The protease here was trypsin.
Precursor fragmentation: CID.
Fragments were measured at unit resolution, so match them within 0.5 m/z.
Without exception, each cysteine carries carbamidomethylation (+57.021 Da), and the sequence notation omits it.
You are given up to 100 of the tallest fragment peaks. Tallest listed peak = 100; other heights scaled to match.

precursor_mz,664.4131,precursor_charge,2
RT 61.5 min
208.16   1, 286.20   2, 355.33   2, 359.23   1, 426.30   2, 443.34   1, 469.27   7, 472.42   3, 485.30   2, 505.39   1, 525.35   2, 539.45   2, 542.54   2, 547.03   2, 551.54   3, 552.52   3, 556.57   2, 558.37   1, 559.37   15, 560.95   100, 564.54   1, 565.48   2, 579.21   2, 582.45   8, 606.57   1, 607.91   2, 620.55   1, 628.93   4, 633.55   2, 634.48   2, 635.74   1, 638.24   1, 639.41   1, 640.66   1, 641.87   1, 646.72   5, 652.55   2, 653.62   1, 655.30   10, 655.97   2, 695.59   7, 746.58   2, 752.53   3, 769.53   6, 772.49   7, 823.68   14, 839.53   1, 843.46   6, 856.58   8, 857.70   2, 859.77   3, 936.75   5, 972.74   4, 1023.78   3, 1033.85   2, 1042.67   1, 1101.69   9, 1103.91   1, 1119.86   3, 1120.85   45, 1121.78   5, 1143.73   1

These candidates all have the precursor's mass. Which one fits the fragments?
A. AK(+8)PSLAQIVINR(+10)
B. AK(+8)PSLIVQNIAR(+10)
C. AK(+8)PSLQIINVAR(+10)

Result: C, AK(+8)PSLQIINVAR(+10). b and y ion matches: 11 for A, 12 for B and 16 for C.

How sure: 0.99
Ion assignments:
y5	582.45
y6	695.59
y7	823.68
y8	936.75
y9	1023.78
y10	1120.85
y10²⁺	560.95
b8	859.77
precursor-H2O²⁺	655.30
y10 13C	1121.78